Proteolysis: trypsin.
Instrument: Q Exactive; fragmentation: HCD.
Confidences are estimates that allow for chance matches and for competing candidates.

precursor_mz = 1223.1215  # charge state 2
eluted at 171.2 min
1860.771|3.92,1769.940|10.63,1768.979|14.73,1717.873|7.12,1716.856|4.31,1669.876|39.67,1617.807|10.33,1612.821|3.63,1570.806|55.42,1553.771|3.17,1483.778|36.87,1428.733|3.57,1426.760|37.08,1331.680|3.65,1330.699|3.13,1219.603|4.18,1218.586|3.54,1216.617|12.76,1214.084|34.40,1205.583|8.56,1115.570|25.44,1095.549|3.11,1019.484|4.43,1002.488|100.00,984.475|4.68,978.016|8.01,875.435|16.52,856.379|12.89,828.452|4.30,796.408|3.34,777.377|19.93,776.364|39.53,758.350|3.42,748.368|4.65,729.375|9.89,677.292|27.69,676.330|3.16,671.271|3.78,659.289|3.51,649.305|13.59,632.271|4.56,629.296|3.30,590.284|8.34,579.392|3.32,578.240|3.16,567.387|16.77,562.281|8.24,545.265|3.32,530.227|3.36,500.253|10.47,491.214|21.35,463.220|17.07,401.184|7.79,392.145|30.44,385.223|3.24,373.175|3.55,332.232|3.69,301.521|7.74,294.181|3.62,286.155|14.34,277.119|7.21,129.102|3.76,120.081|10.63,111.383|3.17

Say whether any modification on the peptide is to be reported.
No.

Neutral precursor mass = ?
2444.228 Da, where the mass equals 2 times (m/z − 1.00728).

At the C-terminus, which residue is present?
K = lysine.

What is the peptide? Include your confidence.
FEDVWVVSGPLTLPQTNDDGKK
ID confidence: 99%

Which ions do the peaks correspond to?
120.08: imm. F; 129.10: y1-H2O; 277.12: b2; 286.16: internal VW; 332.23: y3; 385.22: internal VWV; 392.15: b3; 401.18: internal DVW; 463.22: a4; 491.21: b4; 500.25: internal DVWV; 530.23: internal EDVW; 562.28: y5; 659.29: b5-H2O; 676.33: y6; 677.29: b5; 748.37: a6; 758.35: b6-H2O; 776.36: b6; 777.38: y7; 875.44: b7; 978.02: y18++; 984.48: y9-H2O; 1002.49: y9; 1019.48: b9; 1115.57: y10; 1216.62: y11; 1426.76: y13; 1483.78: y14; 1553.77: y15-NH3; 1570.81: y15; 1669.88: y16

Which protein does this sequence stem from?
Nuclease EXOG, mitochondrial (EXOG, A0A8V1AEK3, Gallus gallus), residues 203 to 224.

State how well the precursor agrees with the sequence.
The computed m/z is 1223.1185; the error is therefore +2.5 ppm.